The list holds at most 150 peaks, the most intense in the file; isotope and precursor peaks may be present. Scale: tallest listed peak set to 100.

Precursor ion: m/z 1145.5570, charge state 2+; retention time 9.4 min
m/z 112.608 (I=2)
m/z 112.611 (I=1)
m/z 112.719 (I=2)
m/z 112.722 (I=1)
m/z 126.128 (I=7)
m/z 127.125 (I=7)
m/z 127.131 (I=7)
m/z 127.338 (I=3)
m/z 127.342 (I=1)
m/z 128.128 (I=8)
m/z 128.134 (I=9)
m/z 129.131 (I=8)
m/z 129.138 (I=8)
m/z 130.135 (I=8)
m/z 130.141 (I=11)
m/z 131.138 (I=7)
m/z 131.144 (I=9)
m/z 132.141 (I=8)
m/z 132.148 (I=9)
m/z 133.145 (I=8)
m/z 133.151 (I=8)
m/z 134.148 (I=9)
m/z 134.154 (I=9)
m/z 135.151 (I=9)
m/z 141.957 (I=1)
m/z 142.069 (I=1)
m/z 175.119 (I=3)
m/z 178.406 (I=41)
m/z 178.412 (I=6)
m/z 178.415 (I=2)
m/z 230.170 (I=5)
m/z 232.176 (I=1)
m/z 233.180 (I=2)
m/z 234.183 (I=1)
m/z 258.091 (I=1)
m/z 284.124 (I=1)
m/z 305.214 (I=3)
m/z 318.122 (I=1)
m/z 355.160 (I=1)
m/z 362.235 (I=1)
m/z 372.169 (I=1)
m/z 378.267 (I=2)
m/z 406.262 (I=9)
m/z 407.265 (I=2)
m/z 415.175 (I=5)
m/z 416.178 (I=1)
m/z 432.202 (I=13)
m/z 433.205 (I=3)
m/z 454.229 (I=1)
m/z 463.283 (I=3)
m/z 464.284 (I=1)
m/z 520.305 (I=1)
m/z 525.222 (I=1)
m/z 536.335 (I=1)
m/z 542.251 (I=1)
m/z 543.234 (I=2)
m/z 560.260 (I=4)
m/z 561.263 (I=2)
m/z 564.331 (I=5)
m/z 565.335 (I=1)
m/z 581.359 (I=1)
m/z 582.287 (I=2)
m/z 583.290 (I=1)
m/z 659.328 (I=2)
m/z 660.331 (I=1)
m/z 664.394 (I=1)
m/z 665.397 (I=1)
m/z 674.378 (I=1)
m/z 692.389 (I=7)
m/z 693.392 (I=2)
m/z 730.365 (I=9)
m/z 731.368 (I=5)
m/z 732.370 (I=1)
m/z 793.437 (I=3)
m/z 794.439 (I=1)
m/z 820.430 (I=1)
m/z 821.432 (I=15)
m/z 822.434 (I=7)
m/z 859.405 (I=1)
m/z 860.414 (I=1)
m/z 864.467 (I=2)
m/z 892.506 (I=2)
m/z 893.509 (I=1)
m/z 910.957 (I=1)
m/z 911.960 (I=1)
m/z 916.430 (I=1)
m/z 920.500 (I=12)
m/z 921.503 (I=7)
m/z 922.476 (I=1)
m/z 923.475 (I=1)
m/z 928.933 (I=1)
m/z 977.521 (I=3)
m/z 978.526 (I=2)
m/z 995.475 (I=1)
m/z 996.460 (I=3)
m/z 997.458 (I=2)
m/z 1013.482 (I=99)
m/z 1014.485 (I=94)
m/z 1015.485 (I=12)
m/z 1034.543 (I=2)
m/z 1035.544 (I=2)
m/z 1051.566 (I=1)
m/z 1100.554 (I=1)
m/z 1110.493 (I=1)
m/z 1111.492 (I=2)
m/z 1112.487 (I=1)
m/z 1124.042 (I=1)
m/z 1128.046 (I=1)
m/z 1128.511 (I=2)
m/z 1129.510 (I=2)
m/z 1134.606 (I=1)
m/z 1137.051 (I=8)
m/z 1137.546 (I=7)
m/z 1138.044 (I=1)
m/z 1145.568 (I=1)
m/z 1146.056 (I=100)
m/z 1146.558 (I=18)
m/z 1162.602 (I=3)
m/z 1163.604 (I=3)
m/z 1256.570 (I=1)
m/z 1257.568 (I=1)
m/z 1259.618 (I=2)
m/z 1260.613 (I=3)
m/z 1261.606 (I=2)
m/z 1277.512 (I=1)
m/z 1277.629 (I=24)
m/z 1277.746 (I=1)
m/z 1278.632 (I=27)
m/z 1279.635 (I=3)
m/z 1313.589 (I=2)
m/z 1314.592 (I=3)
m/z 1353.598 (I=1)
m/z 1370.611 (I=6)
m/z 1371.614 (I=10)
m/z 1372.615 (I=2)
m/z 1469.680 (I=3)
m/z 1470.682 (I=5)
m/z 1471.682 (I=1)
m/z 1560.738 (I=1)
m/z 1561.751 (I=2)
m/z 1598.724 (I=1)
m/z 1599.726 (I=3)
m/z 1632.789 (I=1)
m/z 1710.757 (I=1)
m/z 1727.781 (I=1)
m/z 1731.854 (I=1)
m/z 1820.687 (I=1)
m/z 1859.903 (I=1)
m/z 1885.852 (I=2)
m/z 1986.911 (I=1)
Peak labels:
ion	m/z
y9+	1013.48
y9+ iso1	1014.49
b10+ iso1	1278.63
b10+	1277.63
b5+	821.43
y3+	432.20
y9+ iso2	1015.49
b6+	920.50
tag reporter	130.14
y13+ iso1	1371.61
tag reporter	131.14
tag reporter	135.15
tag reporter	134.15
tag reporter	134.15
tag reporter	132.15
tag reporter	128.13
b1+	406.26
y6+	730.37
tag reporter	130.14
tag reporter	132.14
tag reporter	129.14
tag reporter	133.15
tag reporter	128.13
tag reporter	129.13
precursor-NH3++	1137.05
tag reporter	133.15
tag reporter	127.13
tag reporter	126.13
precursor-NH3++ iso1	1137.55
b5+ iso1	822.43
tag reporter	131.14
b6+ iso1	921.50
tag reporter	127.13
b4+	692.39
y13+	1370.61
y6+ iso1	731.37
b3+	564.33
y3-NH3+	415.18
y4+	560.26
b7+	977.52
y1+	175.12
b9+	1162.60
b9+ iso1	1163.60
y3+ iso1	433.21
b2+	463.28
y12+ iso1	1314.59
b10+ iso2	1279.64
y14+	1469.68
b10-NH3+	1260.61
a5+	793.44
y9-NH3+	996.46
cleaved tag	305.21
b8+	1034.54
internal PGEAVQ	582.29
b7+ iso1	978.53
b4+ iso1	693.39
y9-NH3+ iso1	997.46
b10-H2O+	1259.62
y10+	1128.51
y12+	1313.59
y5+	659.33
b13+ iso1	1561.75
a6+	892.51
b10-NH3+ iso1	1261.61
y4-NH3+	543.23
y10+ iso1	1129.51
a1+	378.27
b1+ iso1	407.27
y4+ iso1	561.26
b8+ iso1	1035.54
y10-NH3+	1111.49
y13+ iso2	1372.62
y2-NH3+	318.12
a3+	536.34
b3+ iso1	565.34
a4+	664.39
internal PGE	284.12
y11+	1256.57
y5+ iso1	660.33
internal PGEA	355.16
internal GTQE	416.18
internal PC(+57.02)	258.09
a5+ iso1	794.44
b13+	1560.74
internal PGEAV	454.23
internal PGEAVQ iso1	583.29
a9+	1134.61
precursor-NH3++ iso2	1138.04
y9-H2O+	995.48
y4-H2O+	542.25
a6+ iso1	893.51
y7+ iso1	860.41
y8+	916.43
b4-H2O+	674.38
a4+ iso1	665.40
y15+	1598.72
y11+ iso1	1257.57
y7+	859.41
y10-NH3+ iso1	1112.49
b2+ iso1	464.28
y6+ iso2	732.37
y10-H2O+	1110.49
Possible identities:
1) (+304.21)-TGTQEVGGQDPGEAVQPC(+57.02)R (secure, 99%)
Modifications: a TMTpro tag on the N-terminus and carbamidomethylation on C18 | Chemical formula: C87[13C]7H153N27[15N]2O35S | Monoisotopic mass: 2289.0980 Da | Intensity explained: 74% | Protein: Opioid growth factor receptor (OGFR, Q9NZT2) | Organism: Homo sapiens | Neutral mass: 2289.099 Da | Stretches of unproven order: P17-C18

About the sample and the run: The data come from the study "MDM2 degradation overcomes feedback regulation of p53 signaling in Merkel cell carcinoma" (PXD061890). Organism: Homo sapiens. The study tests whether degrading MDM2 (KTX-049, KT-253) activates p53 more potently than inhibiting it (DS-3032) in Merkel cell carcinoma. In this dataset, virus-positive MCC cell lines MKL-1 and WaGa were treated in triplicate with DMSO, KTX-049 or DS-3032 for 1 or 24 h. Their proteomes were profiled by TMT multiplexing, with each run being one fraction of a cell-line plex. Protease for the digest: trypsin. Run on Orbitrap Fusion Lumos, fragmented with HCD.